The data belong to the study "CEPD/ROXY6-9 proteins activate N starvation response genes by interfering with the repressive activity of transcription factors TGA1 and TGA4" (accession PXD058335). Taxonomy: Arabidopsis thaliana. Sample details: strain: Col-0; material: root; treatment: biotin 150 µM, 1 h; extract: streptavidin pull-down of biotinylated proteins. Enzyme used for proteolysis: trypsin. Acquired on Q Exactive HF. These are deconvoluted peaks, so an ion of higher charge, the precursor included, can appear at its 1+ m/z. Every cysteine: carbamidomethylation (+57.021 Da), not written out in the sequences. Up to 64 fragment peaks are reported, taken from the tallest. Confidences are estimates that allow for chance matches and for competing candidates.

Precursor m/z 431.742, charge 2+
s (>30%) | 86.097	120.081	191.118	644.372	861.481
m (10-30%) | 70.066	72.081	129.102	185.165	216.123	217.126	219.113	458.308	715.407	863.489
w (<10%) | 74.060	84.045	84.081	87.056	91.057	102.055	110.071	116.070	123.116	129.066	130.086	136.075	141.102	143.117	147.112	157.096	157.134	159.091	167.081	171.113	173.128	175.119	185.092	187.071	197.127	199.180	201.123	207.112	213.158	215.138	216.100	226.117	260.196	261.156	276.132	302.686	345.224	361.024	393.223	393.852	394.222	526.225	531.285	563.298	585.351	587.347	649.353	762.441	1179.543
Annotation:
y1 +R: 175.119
y3 +GI: 345.224
y4 +I: 458.308
y5 +E: 587.347
y6 +G: 644.372
y7 +A: 715.407
b2 +FA: 219.113
b3 +G: 276.132
a2: 191.118
internal-AG: 129.066
internal-IG-28: 143.117
internal-IG: 171.113
internal-GE: 187.071
E-18 immonium: 84.045
L/I immonium: 86.097
E immonium: 102.055
F immonium: 120.081
Proposed peptide: FAGEIGIR
Confidence in the match: 0.98
Mods: none; Theoretical neutral mass: 861.4709 Da; Bond coverage: 6 of 7; Neutral mass: 861.469 Da